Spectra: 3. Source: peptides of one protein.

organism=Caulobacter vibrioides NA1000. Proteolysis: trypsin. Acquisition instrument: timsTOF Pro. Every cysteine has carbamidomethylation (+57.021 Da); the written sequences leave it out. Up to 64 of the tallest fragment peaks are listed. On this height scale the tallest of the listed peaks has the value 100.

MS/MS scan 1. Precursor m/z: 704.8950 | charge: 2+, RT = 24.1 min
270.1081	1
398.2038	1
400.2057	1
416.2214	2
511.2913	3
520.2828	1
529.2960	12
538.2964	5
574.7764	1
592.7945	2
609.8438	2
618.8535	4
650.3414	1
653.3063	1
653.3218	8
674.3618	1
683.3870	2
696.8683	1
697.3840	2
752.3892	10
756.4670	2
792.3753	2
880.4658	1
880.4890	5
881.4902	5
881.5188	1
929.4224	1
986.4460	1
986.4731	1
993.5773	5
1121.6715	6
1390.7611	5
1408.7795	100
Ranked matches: {"ATDKLKVDVTYR": "confident, 99%"}
Ions assigned: b3-H2O (270.1081), b4-H2O (398.2038), b4 (416.2214), b5-H2O (511.2913), y4-H2O (520.2828), b5 (529.2960), y4 (538.2964), y10-H2O++ (609.8438), y10++ (618.8535), y5 (653.3218), y6 (752.3892), b7 (756.4670), y7 (880.4890), y7 iso1 (881.4902), y8 (993.5773), y9 (1121.6715), p (1408.7795)

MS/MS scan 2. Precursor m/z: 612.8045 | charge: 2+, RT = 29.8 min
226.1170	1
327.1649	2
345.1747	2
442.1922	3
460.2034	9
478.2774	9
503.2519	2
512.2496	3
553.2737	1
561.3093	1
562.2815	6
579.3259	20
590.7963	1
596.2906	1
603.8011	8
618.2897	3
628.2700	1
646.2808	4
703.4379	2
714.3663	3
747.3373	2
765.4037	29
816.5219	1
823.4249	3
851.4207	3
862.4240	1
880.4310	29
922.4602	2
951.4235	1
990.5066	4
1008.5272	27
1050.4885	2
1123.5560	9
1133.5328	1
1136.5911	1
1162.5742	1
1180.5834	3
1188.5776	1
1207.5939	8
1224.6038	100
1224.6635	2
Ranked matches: {"TDKDWTGFVR": "confident, 99%"}
Ions assigned: b3-H2O (327.1649), b3 (345.1747), b4-H2O (442.1922), b4 (460.2034), y4 (478.2774), y9-H2O++ (553.2737), y5-H2O (561.3093), y9++ (562.2815), y5 (579.3259), p-H2O++ (603.8011), a5 (618.2897), b5-H2O (628.2700), b5 (646.2808), b6 (747.3373), y6 (765.4037), y7-H2O (862.4240), y7 (880.4310), b8 (951.4235), y8-H2O (990.5066), y8 (1008.5272), b9 (1050.4885), y9 (1123.5560), p (1224.6038)
Apparently also in the isolation window: TIRPMDHATILESVKK (3+), giving y6 (703.4379), y7 (816.5219), b7 (851.4207), b8 (922.4602), b10 (1136.5911)

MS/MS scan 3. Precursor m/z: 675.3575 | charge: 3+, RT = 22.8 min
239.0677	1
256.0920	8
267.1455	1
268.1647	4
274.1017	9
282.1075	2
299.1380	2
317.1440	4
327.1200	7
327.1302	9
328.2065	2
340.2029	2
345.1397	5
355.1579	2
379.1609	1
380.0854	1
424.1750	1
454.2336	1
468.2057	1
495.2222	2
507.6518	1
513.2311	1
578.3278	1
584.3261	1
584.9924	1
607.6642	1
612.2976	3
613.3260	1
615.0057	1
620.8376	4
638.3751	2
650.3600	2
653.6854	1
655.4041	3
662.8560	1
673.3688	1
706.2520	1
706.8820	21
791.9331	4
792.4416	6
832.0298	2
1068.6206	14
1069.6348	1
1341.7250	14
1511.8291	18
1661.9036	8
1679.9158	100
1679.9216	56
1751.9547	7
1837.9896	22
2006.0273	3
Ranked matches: {"GESAPAVATGDGVKEPLNRR": "confident, 99%"}
Ions assigned: b3-H2O (256.0920), internal-PAV (268.1647), b3 (274.1017), a4 (317.1440), b4-H2O (327.1302), y5++ (328.2065), b4 (345.1397), b5-H2O (424.1750), b6-H2O (495.2222), b6 (513.2311), y17+++ (584.3261), b7 (612.2976), y11++ (620.8376), y5-NH3 (638.3751), y5 (655.4041), y12-NH3++ (662.8560), y13++ (706.8820), y15++ (791.9331), y15++ iso1 (792.4416), y9 (1068.6206), y12 (1341.7250), y14 (1511.8291), y16-H2O (1661.9036), y16 (1679.9216), y18 (1837.9896)

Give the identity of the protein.
Outer membrane protein (CCNA_03609, A0A0H3CCM9).

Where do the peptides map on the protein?
TDKDWTGFVR (61-70), ATDKLKVDVTYR (205-216), GESAPAVATGDGVKEPLNRR (375-394).

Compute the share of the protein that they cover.
10% coverage, from 42 of 401 residues.